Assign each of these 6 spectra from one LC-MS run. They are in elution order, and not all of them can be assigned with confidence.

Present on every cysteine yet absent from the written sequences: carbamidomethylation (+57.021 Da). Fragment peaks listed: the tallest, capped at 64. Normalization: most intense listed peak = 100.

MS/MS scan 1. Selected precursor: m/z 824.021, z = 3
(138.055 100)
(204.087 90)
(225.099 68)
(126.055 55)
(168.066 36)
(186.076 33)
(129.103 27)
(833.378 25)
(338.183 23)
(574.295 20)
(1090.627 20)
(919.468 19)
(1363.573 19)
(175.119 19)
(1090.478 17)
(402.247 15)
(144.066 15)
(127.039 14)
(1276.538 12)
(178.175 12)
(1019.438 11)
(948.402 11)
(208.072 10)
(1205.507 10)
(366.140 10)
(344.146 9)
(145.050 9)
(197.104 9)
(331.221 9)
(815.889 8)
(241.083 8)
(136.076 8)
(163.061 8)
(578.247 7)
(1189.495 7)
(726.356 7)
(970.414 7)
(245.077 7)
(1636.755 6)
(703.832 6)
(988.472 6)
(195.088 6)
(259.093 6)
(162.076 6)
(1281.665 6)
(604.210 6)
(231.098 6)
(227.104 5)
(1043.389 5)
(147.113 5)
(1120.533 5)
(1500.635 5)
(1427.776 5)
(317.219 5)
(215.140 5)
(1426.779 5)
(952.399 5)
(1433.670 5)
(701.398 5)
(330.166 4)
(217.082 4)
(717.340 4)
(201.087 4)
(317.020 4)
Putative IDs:
#1 SHLAEDSQ[Deamidated]THSADAADGSDGDLNR (good)
Intensity explained: 30%
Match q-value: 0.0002
Source protein: Ankyrin-2 (Ank2, Q8C8R3)
Protein's organism: Mus musculus
Order not fixed by the main ion series: S1-H2, A4-T9, G17-D19, G20-D21, L22-N23
Fragment ions:
175.119  y1
197.104  a2
225.099  b2
338.183  b3
402.247  y3
574.295  y5
833.378  y8
948.402  y9
952.399  b9-H2O
970.414  b9
1019.438  y10
1090.478  y11
1205.507  y12
1276.538  y13
1363.573  y14
1500.635  y15

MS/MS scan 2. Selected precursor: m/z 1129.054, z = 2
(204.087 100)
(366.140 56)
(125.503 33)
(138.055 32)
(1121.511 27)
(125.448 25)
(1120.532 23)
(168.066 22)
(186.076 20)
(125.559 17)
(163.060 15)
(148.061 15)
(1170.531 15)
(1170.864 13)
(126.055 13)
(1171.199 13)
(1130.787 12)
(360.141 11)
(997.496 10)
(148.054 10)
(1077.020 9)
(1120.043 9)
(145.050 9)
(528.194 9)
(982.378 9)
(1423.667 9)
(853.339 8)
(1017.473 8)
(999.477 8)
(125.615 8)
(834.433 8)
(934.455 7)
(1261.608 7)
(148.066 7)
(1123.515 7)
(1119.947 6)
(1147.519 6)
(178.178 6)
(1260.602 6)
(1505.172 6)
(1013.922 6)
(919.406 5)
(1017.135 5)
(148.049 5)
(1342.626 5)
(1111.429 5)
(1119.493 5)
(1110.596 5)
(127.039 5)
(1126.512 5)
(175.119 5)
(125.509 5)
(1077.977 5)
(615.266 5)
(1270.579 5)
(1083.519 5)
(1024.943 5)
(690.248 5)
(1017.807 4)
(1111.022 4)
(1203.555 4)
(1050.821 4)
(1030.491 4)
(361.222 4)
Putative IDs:
#1 FIEAGQYNSHLYGTSVQ[Deamidated]SVR (fair)
Fragment ions:
175.119  y1
361.222  y3
834.433  y8
934.455  y17^2
997.496  y9
1120.043  parent-H2O^2
1120.532  parent-NH3^2
1147.519  b10
1260.602  b11
1261.608  b11+i
1423.667  b12

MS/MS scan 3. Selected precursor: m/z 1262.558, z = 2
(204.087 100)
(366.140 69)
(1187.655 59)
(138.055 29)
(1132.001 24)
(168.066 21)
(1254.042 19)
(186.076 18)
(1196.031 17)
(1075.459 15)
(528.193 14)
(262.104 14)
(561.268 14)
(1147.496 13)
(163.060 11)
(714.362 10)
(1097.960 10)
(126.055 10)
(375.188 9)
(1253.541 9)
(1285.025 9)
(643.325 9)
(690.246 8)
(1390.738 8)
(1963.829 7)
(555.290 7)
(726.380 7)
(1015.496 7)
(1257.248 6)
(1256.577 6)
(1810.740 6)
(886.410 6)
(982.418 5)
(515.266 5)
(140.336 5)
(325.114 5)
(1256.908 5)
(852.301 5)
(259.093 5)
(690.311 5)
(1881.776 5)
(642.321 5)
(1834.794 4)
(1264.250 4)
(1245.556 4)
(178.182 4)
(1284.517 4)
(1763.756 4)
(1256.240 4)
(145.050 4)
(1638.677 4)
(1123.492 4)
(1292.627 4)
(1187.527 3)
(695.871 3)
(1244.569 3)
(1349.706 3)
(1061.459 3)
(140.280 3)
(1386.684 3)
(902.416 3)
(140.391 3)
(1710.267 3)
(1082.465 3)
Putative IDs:
#1 MVVGGAQAGDAGTYH[Oxidation]CTAAEWIQD (good)
Intensity explained: 32%
Source protein: Immunoglobulin superfamily member 8 (IGSF8, Q969P0)
Protein's organism: Homo sapiens
Order not fixed by the main ion series: M1-V2, G4-A6, G9-D10, A11-A18
Fragment ions:
262.104  y2
375.188  y3
515.266  b6
561.268  y4
643.325  b7
690.311  y5
714.362  b8
886.410  b10
982.418  b20^2
1075.459  b21^2
1097.960  y21^2
1123.492  b22-NH3^2
1132.001  b22^2
1147.496  y22^2
1187.527  b23-NH3^2
1196.031  b23^2
1253.541  parent-H2O^2
1254.042  parent-NH3^2
1638.677  y14
1763.756  b18
1810.740  y16
1834.794  b19
1881.776  y17
1963.829  b20

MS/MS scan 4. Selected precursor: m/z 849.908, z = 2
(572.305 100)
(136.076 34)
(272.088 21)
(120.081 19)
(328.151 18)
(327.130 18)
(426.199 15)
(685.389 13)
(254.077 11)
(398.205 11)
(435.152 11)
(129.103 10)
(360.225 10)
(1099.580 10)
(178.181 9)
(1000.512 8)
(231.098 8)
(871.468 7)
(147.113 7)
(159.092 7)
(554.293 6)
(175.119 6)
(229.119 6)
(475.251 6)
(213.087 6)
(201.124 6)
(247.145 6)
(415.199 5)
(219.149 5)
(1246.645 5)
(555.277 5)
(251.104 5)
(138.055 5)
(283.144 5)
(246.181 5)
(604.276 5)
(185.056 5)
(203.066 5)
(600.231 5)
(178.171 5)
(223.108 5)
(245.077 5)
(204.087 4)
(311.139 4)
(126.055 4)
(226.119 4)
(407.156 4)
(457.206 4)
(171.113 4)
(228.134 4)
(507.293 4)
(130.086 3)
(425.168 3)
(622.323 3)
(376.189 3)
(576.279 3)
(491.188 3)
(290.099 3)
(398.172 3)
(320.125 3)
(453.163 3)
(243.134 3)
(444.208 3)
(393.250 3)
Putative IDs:
#1 N[Deamidated]SSYFVEWIPN[Deamidated]NVK (good)
#2 N[Deamidated]SSYFVEWIPNN[Deamidated]VK (speculative)
Localization is not certain.
Intensity explained: 74%
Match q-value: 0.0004
Order not fixed by the main ion series: N1-S2
Fragment ions (best match):
120.081  immonium F
129.103  y1-H2O
130.086  y1-NH3
136.076  immonium Y
147.113  y1
159.092  immonium W
185.056  b2-H2O
201.124  VE-CO internal
203.066  b2
213.087  PN[Deamidated] internal
219.149  FV-CO internal
223.108  SY-CO internal
229.119  VE internal
246.181  y2
247.145  FV internal
251.104  SY internal
272.088  b3-H2O
283.144  YF-CO internal
290.099  b3
311.139  YF internal
327.130  PN[Deamidated]N internal
360.225  y3
376.189  FVE internal
398.172  SYF internal
415.199  VEW internal
425.168  a4
426.199  PN[Deamidated]NV internal
435.152  b4-H2O
453.163  b4
475.251  y4
555.277  y5-NH3
572.305  y5
600.231  b5
685.389  y6
871.468  y7
1000.512  y8
1099.580  y9
1246.645  y10

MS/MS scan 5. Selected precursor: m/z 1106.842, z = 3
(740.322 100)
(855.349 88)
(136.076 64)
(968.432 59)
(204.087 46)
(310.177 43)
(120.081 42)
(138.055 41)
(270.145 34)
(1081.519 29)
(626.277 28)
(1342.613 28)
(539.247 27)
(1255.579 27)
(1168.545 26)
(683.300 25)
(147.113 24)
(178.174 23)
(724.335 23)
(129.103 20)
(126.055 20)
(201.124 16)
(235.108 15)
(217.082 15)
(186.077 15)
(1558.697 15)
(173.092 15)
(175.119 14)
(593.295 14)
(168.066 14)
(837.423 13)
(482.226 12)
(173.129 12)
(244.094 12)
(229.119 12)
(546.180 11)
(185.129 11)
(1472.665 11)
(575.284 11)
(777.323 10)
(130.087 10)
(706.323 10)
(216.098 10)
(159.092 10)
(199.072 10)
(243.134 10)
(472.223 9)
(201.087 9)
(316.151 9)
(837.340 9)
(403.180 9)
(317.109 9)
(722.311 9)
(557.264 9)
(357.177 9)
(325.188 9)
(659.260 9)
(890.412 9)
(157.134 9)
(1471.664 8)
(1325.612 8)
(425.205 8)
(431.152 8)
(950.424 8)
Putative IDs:
#1 LAYSSAMLSSAESSLDFSQ[Deamidated]SSSLLN[Deamidated]GGSGGDYK (good)
#2 LAYSSAMLSSAESSLDFSQSSSLLN[Deamidated]GGSGGDYK via the M+1 peak (speculative)
Deamidation and a 13C precursor both add about 1 Da.
Intensity explained: 73%
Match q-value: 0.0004
Source protein: Neurofilament medium polypeptide (Nefm, P08553)
Protein's organism: Mus musculus
Order not fixed by the main ion series: L1-A2, Y3-A6, S9-F17
Fragment ions (best match):
120.081  immonium F
129.103  y1-H2O
130.087  y1-NH3
136.076  immonium Y
147.113  y1
157.134  a2
173.092  AE-CO internal
173.129  LS-CO internal
185.129  b2
199.072  ES-H2O internal
201.087  AE internal
201.124  LS internal
217.082  ES internal
229.119  LD internal
235.108  AY internal
310.177  y2
316.151  SLD internal
317.109  N[Deamidated]GGS internal
403.180  SSLD internal
425.205  y3
482.226  y4
539.247  y5
575.284  b6-H2O
593.295  b6
626.277  y6
683.300  y7
706.323  b7-H2O
722.311  y8-H2O
724.335  b7
740.322  y8
837.340  y9-H2O
837.423  b8
855.349  y9
950.424  y10-H2O
968.432  y10
1081.519  y11
1168.545  y12
1255.579  y13
1342.613  y14
1471.664  y15
1472.665  y15+i
1558.697  y16

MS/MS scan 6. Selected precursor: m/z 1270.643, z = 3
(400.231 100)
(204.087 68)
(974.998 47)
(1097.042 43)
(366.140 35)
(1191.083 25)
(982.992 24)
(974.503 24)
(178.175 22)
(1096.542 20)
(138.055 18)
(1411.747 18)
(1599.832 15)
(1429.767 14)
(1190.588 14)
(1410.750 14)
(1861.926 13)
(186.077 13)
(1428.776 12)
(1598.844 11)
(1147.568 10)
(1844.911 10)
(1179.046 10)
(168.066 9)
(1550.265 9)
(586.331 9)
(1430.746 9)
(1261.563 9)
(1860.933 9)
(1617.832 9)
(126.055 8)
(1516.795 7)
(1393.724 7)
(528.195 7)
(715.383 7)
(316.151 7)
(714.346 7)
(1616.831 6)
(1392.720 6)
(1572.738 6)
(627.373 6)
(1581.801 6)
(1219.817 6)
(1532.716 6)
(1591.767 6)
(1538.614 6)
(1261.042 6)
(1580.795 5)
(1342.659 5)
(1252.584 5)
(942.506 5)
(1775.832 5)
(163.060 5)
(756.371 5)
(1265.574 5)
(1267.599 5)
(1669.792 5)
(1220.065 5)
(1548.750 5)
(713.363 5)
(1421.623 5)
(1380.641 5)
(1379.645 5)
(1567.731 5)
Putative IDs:
#1 EALSIIGDINTTTVSTPM[Oxidation]PPPVDDSWLQVQ[Deamidated]SVPAGR via the M+1 peak (fair)
#2 EALSIIGDIN[Deamidated]TTTVSTPM[Oxidation]PPPVDDSWLQVQ[Deamidated]SVPAGR (speculative)
Deamidation and a 13C precursor both add about 1 Da.
Fragment ions (best match):
316.151  VQ[Deamidated]S internal
400.231  y4
586.331  y6
627.373  b6
713.363  y13-H2O^2
715.383  y7
942.506  y9
974.998  y18^2
1097.042  y20^2
1147.568  y21^2
1191.083  y22^2
1410.750  b14-H2O
1411.747  b14-NH3
1428.776  b14
1429.767  b14+i
1591.767  y30^2
1598.844  b16-H2O
1599.832  b16-NH3
1616.831  b16
1617.832  b16+i
1860.933  b18
1861.926  b18+i

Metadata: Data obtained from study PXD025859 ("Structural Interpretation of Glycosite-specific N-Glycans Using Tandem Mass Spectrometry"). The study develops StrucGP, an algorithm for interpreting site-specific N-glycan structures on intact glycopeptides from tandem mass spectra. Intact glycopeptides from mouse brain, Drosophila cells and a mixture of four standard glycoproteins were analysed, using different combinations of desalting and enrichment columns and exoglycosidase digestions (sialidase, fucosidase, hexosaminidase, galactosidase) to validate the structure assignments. Experimental condition: organism: Mus musculus; material: brain; treatment: sialidase. Proteins were cut into peptides with trypsin. MS2 spectra: HCD, acquired on Orbitrap Fusion Lumos.